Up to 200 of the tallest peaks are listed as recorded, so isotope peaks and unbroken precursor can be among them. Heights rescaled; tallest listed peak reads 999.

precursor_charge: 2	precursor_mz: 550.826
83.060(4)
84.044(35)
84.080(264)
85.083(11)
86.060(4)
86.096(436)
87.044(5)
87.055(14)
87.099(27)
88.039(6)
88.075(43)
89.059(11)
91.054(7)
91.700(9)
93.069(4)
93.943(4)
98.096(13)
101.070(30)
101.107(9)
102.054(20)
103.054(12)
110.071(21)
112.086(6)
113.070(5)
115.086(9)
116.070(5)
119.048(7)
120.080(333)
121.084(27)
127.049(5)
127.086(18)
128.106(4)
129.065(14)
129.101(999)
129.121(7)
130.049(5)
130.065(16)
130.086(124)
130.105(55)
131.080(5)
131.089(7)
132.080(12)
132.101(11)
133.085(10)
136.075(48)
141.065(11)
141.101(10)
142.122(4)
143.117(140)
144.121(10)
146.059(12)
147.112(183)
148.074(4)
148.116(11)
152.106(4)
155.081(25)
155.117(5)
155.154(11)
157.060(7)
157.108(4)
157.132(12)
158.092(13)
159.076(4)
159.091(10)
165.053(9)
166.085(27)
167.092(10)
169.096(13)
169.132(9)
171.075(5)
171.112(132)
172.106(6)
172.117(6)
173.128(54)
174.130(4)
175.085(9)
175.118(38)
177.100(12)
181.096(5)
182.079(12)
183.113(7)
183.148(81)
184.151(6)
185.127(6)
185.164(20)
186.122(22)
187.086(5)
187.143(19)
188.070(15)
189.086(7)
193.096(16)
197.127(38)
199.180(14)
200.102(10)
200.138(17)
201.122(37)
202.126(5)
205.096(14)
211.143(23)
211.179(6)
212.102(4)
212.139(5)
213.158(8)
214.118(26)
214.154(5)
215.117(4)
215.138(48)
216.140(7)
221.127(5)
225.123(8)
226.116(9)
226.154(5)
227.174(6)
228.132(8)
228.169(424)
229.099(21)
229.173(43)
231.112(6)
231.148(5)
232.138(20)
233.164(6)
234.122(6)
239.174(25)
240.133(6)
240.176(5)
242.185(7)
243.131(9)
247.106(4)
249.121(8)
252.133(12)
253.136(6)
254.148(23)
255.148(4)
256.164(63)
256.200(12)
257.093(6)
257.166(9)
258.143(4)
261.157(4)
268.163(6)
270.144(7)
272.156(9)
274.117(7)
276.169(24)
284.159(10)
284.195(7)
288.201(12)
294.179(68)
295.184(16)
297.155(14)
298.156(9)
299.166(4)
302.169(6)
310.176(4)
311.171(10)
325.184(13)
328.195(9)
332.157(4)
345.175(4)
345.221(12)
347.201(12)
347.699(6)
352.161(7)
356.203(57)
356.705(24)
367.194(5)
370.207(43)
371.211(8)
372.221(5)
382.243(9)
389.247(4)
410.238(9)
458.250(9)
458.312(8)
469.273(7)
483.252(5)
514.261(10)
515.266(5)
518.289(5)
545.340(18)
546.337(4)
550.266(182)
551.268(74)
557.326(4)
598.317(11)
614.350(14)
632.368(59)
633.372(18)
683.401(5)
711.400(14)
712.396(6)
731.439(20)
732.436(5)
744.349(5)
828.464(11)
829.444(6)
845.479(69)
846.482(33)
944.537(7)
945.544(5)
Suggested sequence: (+57.02)-VVNVSSILGR (75%)
Fragment assignments:
y1	175.118
y2	232.138
y3	345.221
y5	545.340
y6	632.368
y7	731.439
y8	845.479
b2	256.164
b3	370.207
b4	469.273
y1-H2O	157.108
y1-NH3	158.092
y3-NH3	328.195
a1	129.101
a2	228.169
internal LG-CO	143.117
internal LG	171.112
internal SI-CO	173.128
internal SI-H2O	183.113
internal VN-CO	186.122
internal IL-CO	199.180
internal SI	201.122
internal VN	214.118
internal IL	227.174
internal ILG	284.195
immonium L/I	86.096
immonium N	87.055
immonium R-NH3	112.086
immonium L/I 13C	87.099
internal LG-CO 13C	144.121
internal LG 13C	172.117
internal SI-CO 13C	174.130
internal SI 13C	202.126
a2 13C	229.173
b2 13C	257.166
b3 13C	371.211
y6 13C	633.372
y7 13C	732.436
y8 13C	846.482

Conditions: Cleavage enzyme: trypsin. Fragmented using HCD.